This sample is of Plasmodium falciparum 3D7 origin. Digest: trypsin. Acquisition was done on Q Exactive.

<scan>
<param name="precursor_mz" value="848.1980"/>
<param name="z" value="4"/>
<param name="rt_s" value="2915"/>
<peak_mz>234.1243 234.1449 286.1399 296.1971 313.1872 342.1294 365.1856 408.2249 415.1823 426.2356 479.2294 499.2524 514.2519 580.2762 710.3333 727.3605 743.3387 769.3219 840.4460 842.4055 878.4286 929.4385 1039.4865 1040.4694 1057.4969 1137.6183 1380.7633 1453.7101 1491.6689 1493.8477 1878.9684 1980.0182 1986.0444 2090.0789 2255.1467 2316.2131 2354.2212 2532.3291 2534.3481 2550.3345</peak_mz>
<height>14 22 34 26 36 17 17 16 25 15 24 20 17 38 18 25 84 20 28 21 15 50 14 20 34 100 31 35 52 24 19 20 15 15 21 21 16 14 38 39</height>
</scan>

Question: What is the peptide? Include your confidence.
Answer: NVVGEVEIPVVFQTPIRNDLIQSVYTNMSK - 0.99

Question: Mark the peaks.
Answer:
| m/z | ion |
|---|---|
| 234.1449 | y2 |
| 365.1856 | y3 |
| 479.2294 | y4 |
| 580.2762 | y5 |
| 743.3387 | y6 |
| 842.4055 | y7 |
| 929.4385 | y8 |
| 1057.4969 | y9 |
| 1878.9684 | y16 |
| 1980.0182 | y17 |
| 2255.1467 | y19 |
| 2354.2212 | y20 |
| 2550.3345 | y22 |
| 313.1872 | b3 |
| 499.2524 | b5 |
| 727.3605 | b7 |
| 840.4460 | b8 |
| 1039.4865 | y9-H2O |
| 1040.4694 | y9-NH3 |
| 2532.3291 | y22-H2O |
| 710.3333 | b7-NH3 |
| 2090.0789 | b19-NH3 |
| 286.1399 | int. VGE |
| 296.1971 | int. PVV |
| 415.1823 | int. GEVE |